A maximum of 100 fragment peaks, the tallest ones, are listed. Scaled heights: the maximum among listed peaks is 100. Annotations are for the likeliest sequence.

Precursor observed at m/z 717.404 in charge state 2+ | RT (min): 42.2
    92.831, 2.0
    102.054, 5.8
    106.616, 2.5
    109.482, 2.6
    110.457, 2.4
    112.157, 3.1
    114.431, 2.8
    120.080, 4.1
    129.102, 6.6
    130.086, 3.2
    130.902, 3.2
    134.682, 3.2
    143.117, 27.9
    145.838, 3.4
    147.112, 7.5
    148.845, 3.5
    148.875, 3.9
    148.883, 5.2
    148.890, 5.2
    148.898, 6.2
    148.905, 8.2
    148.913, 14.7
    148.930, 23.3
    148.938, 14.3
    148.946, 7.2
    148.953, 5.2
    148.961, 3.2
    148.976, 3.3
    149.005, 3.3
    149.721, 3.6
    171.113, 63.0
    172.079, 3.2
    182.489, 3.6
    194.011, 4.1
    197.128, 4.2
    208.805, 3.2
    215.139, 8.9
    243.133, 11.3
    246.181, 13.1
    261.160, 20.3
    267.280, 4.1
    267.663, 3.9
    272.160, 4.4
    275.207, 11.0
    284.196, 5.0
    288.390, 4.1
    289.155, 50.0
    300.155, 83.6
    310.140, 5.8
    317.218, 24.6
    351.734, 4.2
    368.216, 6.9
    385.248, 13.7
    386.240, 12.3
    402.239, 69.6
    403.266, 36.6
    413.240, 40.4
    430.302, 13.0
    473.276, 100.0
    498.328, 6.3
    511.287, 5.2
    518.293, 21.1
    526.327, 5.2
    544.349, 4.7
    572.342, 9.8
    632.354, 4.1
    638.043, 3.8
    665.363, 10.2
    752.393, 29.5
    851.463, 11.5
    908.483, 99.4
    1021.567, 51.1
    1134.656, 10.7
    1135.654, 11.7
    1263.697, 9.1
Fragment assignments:
147.112	y1 +K
275.207	y2 +K
403.266	y3 +Q
518.293	y4 +D
665.363	y5 +F
752.393	y6 +S
851.463	y7 +V
908.483	y8 +G
1021.567	y9 +I
511.287	y9++
1134.656	y10 +I
1263.697	y11 +E
632.354	y11++
171.113	b2 +GL
300.155	b3 +E
413.240	b4 +I
526.327	b5 +I
129.102	y1-H2O
130.086	y1-NH3
386.240	y3-NH3
143.117	a2
272.160	a3
498.328	a5
215.139	LE-CO internal
243.133	LE internal
284.196	IIG internal
102.054	immonium E
120.080	immonium F
1135.654	y10 isotope
Putative IDs:
* GLEIIGVSFDQKK (very high, 99%)
Mods: none
Molecular formula: C65H108N16O20
Explained intensity: 55%
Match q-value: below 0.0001
Measured neutral mass: 1432.793 Da
Residues the ladder does not order: G1-L2

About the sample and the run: The sample originates from Prevotella intermedia ATCC 25611 = DSM 20706. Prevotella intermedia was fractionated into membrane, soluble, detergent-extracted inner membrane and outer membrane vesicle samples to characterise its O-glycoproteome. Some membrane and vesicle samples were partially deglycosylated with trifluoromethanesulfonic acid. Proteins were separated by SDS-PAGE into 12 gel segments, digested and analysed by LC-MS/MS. Recorded for this sample: strain: ATCC 25611. Digestion enzyme: trypsin. The peptides were measured on Orbitrap Fusion Lumos.